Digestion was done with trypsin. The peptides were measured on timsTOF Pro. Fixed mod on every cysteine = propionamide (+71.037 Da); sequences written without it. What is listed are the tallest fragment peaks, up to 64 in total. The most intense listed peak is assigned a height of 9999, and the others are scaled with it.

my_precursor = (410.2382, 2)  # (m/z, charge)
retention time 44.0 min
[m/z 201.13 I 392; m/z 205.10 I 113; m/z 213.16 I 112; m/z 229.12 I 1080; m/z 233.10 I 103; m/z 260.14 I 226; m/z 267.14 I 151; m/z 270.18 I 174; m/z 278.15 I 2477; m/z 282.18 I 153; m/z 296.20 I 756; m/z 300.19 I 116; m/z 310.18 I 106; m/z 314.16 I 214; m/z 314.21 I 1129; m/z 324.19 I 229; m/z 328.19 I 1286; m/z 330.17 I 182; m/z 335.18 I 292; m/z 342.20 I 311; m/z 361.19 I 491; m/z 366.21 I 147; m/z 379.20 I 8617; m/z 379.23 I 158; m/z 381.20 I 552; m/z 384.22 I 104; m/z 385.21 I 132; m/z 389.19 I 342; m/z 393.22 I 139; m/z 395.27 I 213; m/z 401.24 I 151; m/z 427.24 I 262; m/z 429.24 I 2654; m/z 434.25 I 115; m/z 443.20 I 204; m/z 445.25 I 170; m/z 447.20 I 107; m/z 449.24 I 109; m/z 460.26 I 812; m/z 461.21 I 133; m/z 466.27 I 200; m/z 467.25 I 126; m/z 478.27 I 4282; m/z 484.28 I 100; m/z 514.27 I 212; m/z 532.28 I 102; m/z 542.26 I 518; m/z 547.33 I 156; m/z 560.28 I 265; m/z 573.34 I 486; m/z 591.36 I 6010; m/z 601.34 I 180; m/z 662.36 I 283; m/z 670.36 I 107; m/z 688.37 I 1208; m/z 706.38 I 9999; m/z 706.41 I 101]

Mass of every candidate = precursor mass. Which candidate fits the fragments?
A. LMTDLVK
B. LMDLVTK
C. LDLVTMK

C

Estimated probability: 0.99
Assigned peaks: 278.15 [y2]; 379.20 [y3]; 478.27 [y4]; 591.36 [y5]; 706.38 [y6]; 229.12 [b2]; 342.20 [b3]; 260.14 [y2-H2O]; 361.19 [y3-H2O]; 460.26 [y4-H2O]; 573.34 [y5-H2O]; 688.37 [y6-H2O]; 324.19 [b3-H2O]; 314.21 [a3]; 205.10 [internal TM-CO]; 213.16 [internal LV]; 233.10 [internal TM]; 328.19 [internal DLV]; 429.24 [internal DLVT]; 445.25 [internal LVTM]